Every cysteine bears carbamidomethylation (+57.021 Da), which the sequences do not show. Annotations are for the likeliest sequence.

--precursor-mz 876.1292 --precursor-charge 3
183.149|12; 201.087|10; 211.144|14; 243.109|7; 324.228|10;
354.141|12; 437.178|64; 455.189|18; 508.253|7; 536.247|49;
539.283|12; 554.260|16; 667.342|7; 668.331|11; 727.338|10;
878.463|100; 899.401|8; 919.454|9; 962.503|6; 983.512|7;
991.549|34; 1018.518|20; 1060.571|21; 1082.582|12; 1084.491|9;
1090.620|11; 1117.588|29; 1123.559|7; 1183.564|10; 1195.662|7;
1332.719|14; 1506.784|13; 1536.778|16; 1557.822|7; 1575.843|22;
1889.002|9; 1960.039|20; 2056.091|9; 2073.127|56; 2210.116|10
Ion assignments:
ion	m/z
y5	539.283
y6	668.331
y8	878.463
y9	991.549
y10	1090.620
y12	1332.719
y17	1889.002
y18	1960.039
y19	2073.127
b3	243.109
b4	354.141
b5	455.189
b6	554.260
b7	667.342
b15	1536.778
y19-NH3	2056.091
b5-H2O	437.178
b6-H2O	536.247
LP-CO internal	183.149
AE internal	201.087
LP internal	211.144
LPL internal	324.228
Proposed sequence: ANGQ(-17.03)TVLAEGEKINQVLPLEGFSTK (confidence 0.70) / AN(-17.03)GQTVLAEGEKINQVLPLEGFSTK (confidence 0.05) / something unlisted (confidence 0.25)
The doubt is over which residue is modified.

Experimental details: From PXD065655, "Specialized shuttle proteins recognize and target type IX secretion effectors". Material from Flavobacterium johnsoniae was analysed. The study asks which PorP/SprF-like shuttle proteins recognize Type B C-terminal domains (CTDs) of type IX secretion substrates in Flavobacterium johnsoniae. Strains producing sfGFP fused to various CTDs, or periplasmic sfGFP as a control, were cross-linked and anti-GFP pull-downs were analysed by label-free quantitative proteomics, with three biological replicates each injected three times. The peptides result from digestion with trypsin. Note that the instrument was Q Exactive Plus. Where isotope peaks gave a fragment's charge, it was converted to its singly charged m/z.